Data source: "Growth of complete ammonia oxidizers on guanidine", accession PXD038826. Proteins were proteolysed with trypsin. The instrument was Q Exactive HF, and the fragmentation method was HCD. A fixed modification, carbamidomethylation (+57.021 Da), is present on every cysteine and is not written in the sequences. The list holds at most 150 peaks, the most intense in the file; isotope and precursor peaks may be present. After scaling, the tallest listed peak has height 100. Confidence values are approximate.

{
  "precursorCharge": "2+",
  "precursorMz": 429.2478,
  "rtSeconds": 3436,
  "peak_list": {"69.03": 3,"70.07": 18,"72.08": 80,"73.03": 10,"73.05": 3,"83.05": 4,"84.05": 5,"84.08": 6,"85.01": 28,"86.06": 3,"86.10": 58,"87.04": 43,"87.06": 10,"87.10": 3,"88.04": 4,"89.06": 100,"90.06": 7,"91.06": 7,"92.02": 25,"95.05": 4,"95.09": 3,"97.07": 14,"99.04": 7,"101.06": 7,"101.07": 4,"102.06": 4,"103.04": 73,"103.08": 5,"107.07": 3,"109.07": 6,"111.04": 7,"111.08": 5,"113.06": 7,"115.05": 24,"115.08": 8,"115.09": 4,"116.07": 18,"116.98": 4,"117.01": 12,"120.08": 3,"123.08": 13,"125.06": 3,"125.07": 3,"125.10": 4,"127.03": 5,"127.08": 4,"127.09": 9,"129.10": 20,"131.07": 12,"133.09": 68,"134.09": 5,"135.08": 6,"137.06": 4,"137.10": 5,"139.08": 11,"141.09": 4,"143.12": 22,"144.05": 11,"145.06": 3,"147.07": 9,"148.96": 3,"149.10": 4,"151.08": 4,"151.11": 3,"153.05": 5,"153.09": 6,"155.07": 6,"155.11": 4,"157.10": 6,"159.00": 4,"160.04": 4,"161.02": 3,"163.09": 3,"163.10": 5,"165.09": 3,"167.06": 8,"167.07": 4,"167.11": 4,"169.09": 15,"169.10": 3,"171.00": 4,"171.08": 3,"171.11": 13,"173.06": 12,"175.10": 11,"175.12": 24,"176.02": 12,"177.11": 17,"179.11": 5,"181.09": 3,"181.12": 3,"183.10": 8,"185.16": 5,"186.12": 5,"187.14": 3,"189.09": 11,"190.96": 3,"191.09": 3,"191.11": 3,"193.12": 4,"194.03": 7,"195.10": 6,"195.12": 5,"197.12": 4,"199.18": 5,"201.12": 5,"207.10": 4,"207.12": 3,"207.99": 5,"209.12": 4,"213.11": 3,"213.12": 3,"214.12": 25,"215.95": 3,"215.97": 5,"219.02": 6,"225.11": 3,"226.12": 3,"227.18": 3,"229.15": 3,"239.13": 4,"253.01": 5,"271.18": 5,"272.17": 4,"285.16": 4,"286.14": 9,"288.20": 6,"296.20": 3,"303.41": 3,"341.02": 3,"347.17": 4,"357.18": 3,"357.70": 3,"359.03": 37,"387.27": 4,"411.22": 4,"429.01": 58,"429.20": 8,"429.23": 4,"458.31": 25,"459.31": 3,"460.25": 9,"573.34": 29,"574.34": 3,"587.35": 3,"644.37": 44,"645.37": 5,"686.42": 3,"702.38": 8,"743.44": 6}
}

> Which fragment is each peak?
y1 at 175.12; y2 at 288.20; y3 at 387.27; y4 at 458.31; y5 at 573.34; y6 at 644.37; y7 at 743.44; b1 at 115.05; b2 at 214.12; b3 at 285.16; y2-NH3 at 271.18; a1 at 87.06; a2 at 186.12; internal-VAD at 286.14; internal-VADA at 357.18; Imm-V at 72.08; Imm-L/I at 86.10; Imm-D at 88.04; Imm-L/I+i at 87.10; y4+i at 459.31; y5+i at 574.34; y6+i at 645.37

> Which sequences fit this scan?
  [Carbamyl]-AVADAVLR	high, 85%
  anything else	very low, 15%

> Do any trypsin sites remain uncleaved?
No, none.

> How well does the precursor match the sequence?
Since the calculated m/z is 429.2456, the error works out to +5.1 ppm.

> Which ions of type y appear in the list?
y1, y2, y3, y4, y5, y6 and y7.

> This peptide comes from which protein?
Chaperone protein ClpB (clpB, A0A0S4KRL9), residues 581 to 588.